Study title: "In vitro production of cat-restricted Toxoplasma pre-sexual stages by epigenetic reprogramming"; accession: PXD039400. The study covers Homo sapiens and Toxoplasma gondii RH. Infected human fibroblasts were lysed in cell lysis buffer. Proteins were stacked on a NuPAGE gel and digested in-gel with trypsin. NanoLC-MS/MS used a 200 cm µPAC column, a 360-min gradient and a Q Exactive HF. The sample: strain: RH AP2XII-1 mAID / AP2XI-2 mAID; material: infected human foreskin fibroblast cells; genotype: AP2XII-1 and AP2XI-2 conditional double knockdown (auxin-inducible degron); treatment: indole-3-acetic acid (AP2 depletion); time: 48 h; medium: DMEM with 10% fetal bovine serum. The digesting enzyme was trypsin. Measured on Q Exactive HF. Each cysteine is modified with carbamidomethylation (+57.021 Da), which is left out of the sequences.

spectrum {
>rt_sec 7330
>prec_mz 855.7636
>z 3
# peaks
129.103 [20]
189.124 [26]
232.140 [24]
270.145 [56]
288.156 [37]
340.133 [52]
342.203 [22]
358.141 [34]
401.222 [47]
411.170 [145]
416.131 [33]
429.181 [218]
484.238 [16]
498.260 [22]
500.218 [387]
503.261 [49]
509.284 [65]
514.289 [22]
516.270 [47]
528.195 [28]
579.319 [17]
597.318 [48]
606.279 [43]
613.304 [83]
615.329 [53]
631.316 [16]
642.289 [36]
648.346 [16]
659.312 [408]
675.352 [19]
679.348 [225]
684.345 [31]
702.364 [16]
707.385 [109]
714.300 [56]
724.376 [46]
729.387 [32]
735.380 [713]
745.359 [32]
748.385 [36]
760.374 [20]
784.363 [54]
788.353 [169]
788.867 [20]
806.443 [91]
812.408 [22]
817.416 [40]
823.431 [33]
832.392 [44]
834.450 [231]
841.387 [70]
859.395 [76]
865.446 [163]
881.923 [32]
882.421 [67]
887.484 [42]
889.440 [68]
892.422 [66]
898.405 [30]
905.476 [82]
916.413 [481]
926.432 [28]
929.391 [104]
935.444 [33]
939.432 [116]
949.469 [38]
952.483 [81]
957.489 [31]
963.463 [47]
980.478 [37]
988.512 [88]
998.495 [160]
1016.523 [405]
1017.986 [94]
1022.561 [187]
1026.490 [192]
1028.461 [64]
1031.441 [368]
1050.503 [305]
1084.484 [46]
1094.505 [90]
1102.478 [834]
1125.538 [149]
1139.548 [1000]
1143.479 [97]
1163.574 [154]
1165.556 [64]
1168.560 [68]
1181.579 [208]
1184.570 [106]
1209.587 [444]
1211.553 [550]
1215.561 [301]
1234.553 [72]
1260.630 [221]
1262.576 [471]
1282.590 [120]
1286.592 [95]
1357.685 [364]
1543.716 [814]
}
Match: SSLLDVSGKEPADEDPRAPSPEVAV
P(correct): 90%
Modified residues: none; Error: +3.3 ppm; Bonds covered: 10 of 24; Organism: Toxoplasma gondii
Peak identities:
1139.548,b22²⁺
1543.716,b15
1016.523,b10
1026.490,b20²⁺
1022.561,y10
1017.986,b20-NH3²⁺
509.284,internal-PRAPS
270.145,b3-H2O
615.329,b6
597.318,b6-H2O
516.270,b5
887.484,b9
288.156,b3
684.345,b7-H2O
528.195,internal-PADED
189.124,y2
514.289,y5
342.203,internal-LLD
498.260,b5-H2O
702.364,b7